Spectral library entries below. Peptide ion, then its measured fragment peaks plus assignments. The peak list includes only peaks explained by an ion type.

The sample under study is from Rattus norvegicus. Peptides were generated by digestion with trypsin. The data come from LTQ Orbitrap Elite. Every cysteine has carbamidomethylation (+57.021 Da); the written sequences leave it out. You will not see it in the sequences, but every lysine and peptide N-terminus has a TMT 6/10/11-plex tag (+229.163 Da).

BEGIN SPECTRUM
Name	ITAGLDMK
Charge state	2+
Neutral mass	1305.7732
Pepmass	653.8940
[230.170, 100] <whole tag>
[315.259, 16] <a1>
[343.254, 17] <b1>
[359.213, 13] <y4-H2O²⁺>
[376.276, 24] <y1>
[444.302, 7] <b2>
[507.316, 18] <y2>
[515.338, 4] <b3>
[572.361, 6] <b4>
[792.447, 6] <y5>
[800.473, 11] <b6>
[863.485, 5] <y6>
[964.536, 11] <y7>
END SPECTRUM
Conf.: 99%

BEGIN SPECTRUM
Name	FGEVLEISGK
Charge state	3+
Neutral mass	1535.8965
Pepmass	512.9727
[102.055, 18] <E immonium>
[120.081, 42] <F immonium>
[230.170, 46] <whole tag>
[376.277, 29] <y1>
[377.241, 12] <b1>
[406.265, 24] <a2>
[433.297, 51] <y2>
[434.260, 83] <b2>
[520.329, 100] <y3>
[543.329, 15] <y8-H2O²⁺>
[563.304, 66] <b3>
[633.416, 22] <y4>
[662.370, 82] <b4>
[775.458, 36] <b5>
[904.502, 34] <b6>
END SPECTRUM
Conf.: 99%